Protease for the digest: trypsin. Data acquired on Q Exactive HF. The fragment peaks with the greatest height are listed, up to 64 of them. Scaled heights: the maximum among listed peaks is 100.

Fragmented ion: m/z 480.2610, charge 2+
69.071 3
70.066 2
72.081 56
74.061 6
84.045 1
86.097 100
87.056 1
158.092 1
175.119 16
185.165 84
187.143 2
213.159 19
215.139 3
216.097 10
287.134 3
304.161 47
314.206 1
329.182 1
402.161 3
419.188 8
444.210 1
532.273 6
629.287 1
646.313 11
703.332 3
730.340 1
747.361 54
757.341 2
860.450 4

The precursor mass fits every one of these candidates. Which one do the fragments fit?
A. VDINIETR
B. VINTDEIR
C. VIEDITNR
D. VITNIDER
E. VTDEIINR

(D)

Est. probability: 99%
Identified fragments: 175.119: y1; 304.161: y2; 419.188: y3; 532.273: y4; 646.313: y5; 747.361: y6; 860.450: y7; 213.159: b2; 314.206: b3; 158.092: y1-17; 287.134: y2-17; 402.161: y3-17; 629.287: y5-17; 730.340: y6-17; 185.165: a2; 187.143: internal IT-28; 215.139: internal IT; 216.097: internal TN; 329.182: internal ITN; 444.210: internal TNID; 72.081: V immonium; 74.061: T immonium; 84.045: E-18 immonium; 86.097: L/I immonium; 87.056: N immonium